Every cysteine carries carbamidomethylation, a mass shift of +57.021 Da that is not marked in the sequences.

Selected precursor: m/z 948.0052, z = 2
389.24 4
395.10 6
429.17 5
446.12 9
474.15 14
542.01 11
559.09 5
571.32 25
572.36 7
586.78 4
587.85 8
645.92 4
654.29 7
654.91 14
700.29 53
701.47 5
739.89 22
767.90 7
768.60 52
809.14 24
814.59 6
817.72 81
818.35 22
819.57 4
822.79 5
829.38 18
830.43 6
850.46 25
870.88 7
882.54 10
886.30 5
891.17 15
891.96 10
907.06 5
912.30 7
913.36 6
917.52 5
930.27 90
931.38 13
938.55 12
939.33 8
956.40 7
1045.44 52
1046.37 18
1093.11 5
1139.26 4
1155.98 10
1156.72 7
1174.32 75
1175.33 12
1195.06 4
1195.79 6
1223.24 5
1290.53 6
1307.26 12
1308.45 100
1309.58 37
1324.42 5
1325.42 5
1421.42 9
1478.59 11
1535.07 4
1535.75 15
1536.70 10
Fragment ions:
  571.32 y4
  700.29 y5 +E
  829.38 y6 +E
  930.27 y7 +T
  1045.44 y8 +D
  1174.32 y9 +E
  587.85 y9^2
  1308.45 y10 +K(+6.02)
  654.91 y10^2
  1421.42 y11 +I
  1478.59 y12 +G
  739.89 y12^2
  1535.75 y13 +G
  768.60 y13^2
  817.72 y14^2 +V
  474.15 b5
  850.46 b8 +IK(+6.02)E
  1195.79 b11 +DTE
  1324.42 b12 +E
  912.30 y7-H2O
  1290.53 y10-H2O
  809.14 y14-H2O^2
  882.54 y15-H2O^2
  389.24 a4
  446.12 a5
  572.36 y4 M+1
  701.47 y5 M+1
  830.43 y6 M+1
  931.38 y7 M+1
  1046.37 y8 M+1
  1175.33 y9 M+1
  1309.58 y10 M+1
  1536.70 y13 M+1
Peptide: IFVGGIK(+6.02)EDTEEYNLR(+6.02)
Match probability: 99%
Modifications: a heavy SILAC label on K7 and a heavy SILAC label on R16 | Chemical formula: C72[13C]12H131N21O28 | Calculated mass: 1893.9875 Da | Error: +4.4 ppm | Backbone bonds with an ion: 11 of 15 | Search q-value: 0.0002 | Order not fixed by the main ion series: I1-F2, Y13-R16

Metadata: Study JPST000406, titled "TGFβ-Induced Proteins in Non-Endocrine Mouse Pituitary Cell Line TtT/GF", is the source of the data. The sample analysed here came from Mus musculus. Conditions of this sample: strain: TtT/GF; material: cultured cells; silac mix: vehicle (light) and SB431542 TGFβ receptor I inhibitor (heavy); fraction: fraction 4. Enzymatic digestion was performed using trypsin. What were the spectra measured on? LTQ Orbitrap. Fragments were measured at unit resolution, so match them within 0.5 m/z.